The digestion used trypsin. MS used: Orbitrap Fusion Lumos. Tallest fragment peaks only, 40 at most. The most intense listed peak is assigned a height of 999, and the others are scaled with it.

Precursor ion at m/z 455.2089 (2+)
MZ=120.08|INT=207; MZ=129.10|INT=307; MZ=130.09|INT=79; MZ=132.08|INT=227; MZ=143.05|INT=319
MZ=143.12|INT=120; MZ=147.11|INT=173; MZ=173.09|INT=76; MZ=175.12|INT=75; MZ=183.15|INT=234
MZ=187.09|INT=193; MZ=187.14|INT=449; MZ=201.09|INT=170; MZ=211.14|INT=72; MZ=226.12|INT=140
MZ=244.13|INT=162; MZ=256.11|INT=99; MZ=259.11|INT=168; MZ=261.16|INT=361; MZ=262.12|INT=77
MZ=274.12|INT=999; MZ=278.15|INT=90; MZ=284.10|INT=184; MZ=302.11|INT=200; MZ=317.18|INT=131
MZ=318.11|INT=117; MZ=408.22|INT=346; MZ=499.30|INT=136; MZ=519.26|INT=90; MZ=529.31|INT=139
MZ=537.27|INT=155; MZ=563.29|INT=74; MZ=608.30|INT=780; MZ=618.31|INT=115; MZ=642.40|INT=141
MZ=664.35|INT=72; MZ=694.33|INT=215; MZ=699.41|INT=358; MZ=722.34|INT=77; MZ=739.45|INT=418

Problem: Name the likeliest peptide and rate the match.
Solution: DWAEFNK (confidence 0.99)

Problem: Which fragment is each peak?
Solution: 120.08 -> F immonium | 129.10 -> y1-H2O | 130.09 -> y1-NH3 | 147.11 -> y1 | 173.09 -> int. AE-CO | 201.09 -> int. AE | 244.13 -> y2-NH3 | 261.16 -> y2 | 262.12 -> int. FN | 274.12 -> a2 | 284.10 -> b2-H2O | 302.11 -> b2 | 408.22 -> y3 | 519.26 -> y4-H2O | 537.27 -> y4 | 608.30 -> y5

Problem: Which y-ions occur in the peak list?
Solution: y1, y2, y3, y4 and y5.

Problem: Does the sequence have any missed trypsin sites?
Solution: No site was missed.

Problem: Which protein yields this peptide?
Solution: Dynein axonemal light chain 1 (g.6666, A0A1B6FSZ3, Cuerna arida), residues 129 to 135.